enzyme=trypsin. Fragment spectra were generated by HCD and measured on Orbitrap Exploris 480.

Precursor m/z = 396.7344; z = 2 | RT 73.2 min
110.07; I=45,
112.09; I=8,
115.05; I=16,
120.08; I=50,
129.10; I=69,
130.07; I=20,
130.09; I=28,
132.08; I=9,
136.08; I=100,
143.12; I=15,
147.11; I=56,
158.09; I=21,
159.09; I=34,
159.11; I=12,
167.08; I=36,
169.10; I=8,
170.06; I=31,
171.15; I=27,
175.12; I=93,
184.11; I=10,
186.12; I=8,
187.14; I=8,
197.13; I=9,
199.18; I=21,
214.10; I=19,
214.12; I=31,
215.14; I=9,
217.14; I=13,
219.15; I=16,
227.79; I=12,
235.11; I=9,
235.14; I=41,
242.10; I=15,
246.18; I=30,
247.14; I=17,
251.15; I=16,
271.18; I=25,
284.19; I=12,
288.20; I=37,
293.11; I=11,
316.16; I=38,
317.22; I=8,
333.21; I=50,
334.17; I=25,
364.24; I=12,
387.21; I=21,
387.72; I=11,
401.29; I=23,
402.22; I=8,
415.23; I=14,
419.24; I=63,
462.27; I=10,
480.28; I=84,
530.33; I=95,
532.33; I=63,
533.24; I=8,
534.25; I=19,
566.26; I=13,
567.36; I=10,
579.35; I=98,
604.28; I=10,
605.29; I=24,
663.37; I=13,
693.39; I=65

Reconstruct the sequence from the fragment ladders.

Precursor record: m/z 396.7344 | charge 2+ | neutral mass 791.454 Da.

y series, reading in from the C-terminus, initial value water plus a proton (19.018):
y1 147.11: +128.09 = K
y2 246.18: +99.07 = V
y3 333.21: +87.03 = S
y4 480.28: +147.07 = F
y5 579.35: +99.07 = V
Between the last y ion and the whole peptide (MH+): 213.11 = possibly G + R, or N + V

That gives {213.11}VFSVK; these steps do not settle the rest.

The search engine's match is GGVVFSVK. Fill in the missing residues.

- GGV: calculated 213.111, observed 213.11
The peptide's calculated mass is 791.454 Da.

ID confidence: 99%
Peak annotations:
- 147.11: y1
- 246.18: y2
- 333.21: y3
- 480.28: y4
- 579.35: y5
- 115.05: b2
- 129.10: y1-H2O
- 130.09: y1-NH3
- 462.27: y4-H2O
- 186.12: a3
- 316.16: int. VFS-H2O
- 334.17: int. VFS
- 120.08: imm. F